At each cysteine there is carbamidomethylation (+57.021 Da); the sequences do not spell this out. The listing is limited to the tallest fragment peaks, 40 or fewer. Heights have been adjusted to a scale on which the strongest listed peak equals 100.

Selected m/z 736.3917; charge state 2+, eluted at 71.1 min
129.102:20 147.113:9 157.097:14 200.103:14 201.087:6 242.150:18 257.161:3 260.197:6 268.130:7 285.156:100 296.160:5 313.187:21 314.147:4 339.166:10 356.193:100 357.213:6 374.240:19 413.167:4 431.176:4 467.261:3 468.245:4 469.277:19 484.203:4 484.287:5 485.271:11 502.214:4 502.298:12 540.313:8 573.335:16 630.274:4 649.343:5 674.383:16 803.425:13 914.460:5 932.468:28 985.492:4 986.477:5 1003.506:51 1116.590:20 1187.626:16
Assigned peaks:
a1 129.102
y1 147.113
b1 157.097
internal QA 200.103
internal AE 201.087
a2 257.161
y2 260.197
b2-NH3 268.130
b2 285.156
internal QAL 313.187
internal AQN 314.147
b3-NH3 339.166
b3 356.193
y3-NH3 357.213
y3 374.240
internal AEET 431.176
b4 469.277
y4-H2O 484.287
y4-NH3 485.271
y4 502.298
b5 540.313
y5 573.335
y12-H2O++ 649.343
y6 674.383
y7 803.425
y8-H2O 914.460
y8 932.468
y9-H2O 985.492
y9-NH3 986.477
y9 1003.506
y10 1116.590
y11 1187.626
Sequences that fit:
- (carb)-IQALAEETAQNLK 0.99
Modifications: carbamylation on the N-terminus | Chemical formula: C62H106N18O23 | Error: +0.7 ppm | Organism: Homo sapiens | Neutral mass: 1470.769 Da | Stretches of unproven order: none

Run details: The analysed material came from Homo sapiens. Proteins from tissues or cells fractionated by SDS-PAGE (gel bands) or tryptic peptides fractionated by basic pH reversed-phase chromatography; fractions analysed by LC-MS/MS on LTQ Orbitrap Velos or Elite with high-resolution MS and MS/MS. Recorded for this sample: clinical group: histologically normal; time: adult; material: CD4+ T cells; extract: basic reversed-phase peptide fractionation; method: basic reversed-phase fractionation, LTQ Orbitrap Elite; fraction: 08. The proteins were cleaved with trypsin. Fragmentation used: HCD.